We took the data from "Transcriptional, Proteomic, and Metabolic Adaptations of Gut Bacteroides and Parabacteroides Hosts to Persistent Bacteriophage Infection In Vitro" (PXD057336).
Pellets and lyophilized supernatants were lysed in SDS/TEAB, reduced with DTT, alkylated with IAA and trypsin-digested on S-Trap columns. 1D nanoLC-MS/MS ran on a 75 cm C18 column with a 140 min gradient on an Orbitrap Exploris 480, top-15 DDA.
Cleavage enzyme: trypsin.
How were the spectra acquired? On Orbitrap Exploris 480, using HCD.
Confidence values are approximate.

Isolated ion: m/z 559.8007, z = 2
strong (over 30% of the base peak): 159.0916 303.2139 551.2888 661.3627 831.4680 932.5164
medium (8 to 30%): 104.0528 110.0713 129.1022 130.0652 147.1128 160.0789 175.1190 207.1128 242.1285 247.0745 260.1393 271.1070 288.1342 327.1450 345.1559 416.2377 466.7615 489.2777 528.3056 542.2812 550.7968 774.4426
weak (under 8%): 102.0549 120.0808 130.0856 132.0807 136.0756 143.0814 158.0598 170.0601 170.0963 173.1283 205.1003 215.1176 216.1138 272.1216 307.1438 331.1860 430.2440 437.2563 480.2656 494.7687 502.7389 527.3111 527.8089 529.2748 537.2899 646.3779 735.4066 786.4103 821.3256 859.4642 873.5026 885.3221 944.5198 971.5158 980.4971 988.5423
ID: WTGLTAADKR
Match probability: 99%
Mods: none | Precursor mass error: -1.0 ppm | Matched intensity: 58% | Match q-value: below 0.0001
Fragment matches: 831.4680 -> y8; 159.0916 -> immonium W; 303.2139 -> y2; 551.2888 -> precursor-NH3++; 661.3627 -> y6; 932.5164 -> y9; 288.1342 -> b2; 260.1393 -> a2; 774.4426 -> y7; 466.7615 -> y9++; 175.1190 -> y1; 416.2377 -> y8++; 327.1450 -> b3-H2O; 489.2777 -> y4; 345.1559 -> b3; 550.7968 -> precursor-H2O++; 143.0814 -> AA internal; 331.1860 -> y6++